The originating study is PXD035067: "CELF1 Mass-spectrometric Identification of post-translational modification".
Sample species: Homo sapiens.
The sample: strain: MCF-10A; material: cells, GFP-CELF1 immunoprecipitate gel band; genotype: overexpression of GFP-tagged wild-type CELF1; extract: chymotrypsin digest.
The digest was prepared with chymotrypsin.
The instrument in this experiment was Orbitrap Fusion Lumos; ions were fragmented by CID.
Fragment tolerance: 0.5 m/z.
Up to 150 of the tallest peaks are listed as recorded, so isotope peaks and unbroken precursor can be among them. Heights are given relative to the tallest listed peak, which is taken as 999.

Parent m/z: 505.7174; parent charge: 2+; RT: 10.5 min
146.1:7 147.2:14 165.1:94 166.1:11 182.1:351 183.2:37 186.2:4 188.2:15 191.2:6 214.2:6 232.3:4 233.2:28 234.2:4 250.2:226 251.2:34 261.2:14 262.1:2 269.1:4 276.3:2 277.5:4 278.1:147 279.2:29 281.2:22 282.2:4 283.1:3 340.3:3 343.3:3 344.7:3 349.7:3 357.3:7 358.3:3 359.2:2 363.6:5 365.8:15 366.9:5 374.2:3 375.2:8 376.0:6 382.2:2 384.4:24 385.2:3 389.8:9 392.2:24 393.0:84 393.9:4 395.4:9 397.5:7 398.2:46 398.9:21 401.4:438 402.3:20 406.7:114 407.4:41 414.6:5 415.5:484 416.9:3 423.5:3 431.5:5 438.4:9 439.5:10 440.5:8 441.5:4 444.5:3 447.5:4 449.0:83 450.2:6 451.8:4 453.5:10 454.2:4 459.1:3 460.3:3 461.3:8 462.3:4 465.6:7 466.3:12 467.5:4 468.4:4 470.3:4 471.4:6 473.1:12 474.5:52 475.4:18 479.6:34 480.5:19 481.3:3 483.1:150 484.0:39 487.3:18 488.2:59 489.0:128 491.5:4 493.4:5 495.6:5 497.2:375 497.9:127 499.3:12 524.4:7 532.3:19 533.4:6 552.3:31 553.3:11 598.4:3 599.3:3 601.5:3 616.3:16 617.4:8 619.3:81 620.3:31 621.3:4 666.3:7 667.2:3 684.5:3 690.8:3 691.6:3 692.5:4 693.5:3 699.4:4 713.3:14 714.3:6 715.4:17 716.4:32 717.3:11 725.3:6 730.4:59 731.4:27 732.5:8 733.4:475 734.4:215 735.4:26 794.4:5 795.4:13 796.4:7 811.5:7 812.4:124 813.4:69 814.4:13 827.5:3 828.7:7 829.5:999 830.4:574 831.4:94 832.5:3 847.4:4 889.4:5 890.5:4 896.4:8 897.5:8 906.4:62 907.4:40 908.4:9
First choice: NYNSHNVY, probability 99%
Modifications: none | Calculated mass: 1009.4254 Da | Explained intensity: 65% | Backbone bonds with an ion: 5 of 7 | Measured neutral mass: 1009.420 Da
Matched peaks:
y1-17: 165.1
y1: 182.1
a2: 250.2
b2: 278.1
y2: 281.2
b3: 392.2
b7^2+: 415.5
y7^2+: 449.0
precursor-18^2+: 497.2
y5: 619.3
y5 M+1: 620.3
y6-17: 716.4
y6-17 M+1: 717.3
b6: 730.4
b6 M+1: 731.4
y6: 733.4
y6 M+1: 734.4
b7-17: 812.4
b7-17 M+1: 813.4
b7: 829.5
b7 M+1: 830.4